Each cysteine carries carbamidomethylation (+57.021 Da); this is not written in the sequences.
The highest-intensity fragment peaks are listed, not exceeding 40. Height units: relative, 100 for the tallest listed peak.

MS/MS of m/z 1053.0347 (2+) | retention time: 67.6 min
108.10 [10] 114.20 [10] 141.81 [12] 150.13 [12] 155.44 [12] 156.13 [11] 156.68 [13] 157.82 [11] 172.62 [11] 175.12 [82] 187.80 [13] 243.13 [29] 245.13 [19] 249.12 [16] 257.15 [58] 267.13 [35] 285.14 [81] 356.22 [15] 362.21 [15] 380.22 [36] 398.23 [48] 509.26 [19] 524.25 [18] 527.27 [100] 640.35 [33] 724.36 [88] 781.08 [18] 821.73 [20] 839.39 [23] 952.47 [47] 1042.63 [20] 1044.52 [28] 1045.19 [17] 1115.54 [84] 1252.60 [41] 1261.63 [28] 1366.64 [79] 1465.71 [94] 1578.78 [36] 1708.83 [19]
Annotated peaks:
y1 +R: 175.12
y4 +AYD: 524.25
y6 +SL: 724.36
y7 +D: 839.39
y8 +L: 952.47
y9 +Y: 1115.54
y10 +H: 1252.60
y11 +N: 1366.64
y12 +V: 1465.71
b2 +(+42.01)-EL: 285.14
b3 +L: 398.23
b4 +E: 527.27
b5 +I: 640.35
b2-H2O: 267.13
b3-H2O: 380.22
b4-H2O: 509.26
a2: 257.15
parent-NH3²⁺: 1044.52
int(LE): 243.13
int(LLE): 356.22
Peptide: (+42.01)-ELLEIVNHYLDSLAYDR (tentative)

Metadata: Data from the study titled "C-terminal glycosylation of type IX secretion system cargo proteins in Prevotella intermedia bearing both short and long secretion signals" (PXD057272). Source species: Prevotella intermedia ATCC 25611 = DSM 20706. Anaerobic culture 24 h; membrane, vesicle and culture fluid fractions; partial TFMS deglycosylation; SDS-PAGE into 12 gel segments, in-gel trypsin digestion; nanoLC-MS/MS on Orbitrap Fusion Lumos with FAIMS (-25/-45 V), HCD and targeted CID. Peptides were generated by digestion with trypsin. The instrument in this experiment was Orbitrap Fusion Lumos.